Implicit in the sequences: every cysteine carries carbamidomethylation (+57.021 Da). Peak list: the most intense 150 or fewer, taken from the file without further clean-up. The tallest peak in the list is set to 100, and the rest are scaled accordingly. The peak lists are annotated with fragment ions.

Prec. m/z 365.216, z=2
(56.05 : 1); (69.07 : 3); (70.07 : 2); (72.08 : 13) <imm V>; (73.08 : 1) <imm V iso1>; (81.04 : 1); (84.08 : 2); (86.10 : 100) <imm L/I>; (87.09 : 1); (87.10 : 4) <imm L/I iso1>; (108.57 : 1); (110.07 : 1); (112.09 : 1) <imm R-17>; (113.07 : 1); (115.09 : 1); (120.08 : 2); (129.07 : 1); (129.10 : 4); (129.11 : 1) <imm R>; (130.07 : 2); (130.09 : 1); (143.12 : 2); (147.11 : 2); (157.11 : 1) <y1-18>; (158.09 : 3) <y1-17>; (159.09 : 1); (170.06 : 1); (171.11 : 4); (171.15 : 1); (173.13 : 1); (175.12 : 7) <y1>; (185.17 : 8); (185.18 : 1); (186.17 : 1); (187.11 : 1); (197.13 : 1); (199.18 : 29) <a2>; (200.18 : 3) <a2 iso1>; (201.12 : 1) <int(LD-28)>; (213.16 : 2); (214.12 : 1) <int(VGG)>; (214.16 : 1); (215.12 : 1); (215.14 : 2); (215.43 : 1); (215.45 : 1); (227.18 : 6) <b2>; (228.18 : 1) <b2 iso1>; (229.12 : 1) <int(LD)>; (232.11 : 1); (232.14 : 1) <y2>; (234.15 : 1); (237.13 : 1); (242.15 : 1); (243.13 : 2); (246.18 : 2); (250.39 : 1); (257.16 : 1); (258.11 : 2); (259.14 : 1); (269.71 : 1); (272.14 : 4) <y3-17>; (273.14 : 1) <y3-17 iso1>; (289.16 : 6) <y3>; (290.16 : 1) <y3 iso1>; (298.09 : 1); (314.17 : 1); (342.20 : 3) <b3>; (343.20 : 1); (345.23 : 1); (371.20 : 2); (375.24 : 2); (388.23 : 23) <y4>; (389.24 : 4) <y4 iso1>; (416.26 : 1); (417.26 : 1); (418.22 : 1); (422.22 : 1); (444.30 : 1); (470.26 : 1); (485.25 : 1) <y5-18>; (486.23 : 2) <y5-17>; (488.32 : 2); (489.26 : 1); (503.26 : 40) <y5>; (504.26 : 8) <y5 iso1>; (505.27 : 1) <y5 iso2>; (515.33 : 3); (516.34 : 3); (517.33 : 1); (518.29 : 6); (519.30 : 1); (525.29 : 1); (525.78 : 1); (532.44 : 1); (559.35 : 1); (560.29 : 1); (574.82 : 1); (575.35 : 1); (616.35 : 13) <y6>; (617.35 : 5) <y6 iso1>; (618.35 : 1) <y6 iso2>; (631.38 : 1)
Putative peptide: ILDVGGR, probability 0.99
Mods: none; Formula: C31H56N10O10; Calculated mass: 728.4181 Da; Intensity explained: 76%; Bond coverage: 6 of 6

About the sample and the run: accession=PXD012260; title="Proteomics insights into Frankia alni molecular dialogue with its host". The specimen is from Frankia alni ACN14a. Experimental condition: strain: ACN14a. Digestion was done with trypsin. Instrument for these spectra: Q Exactive.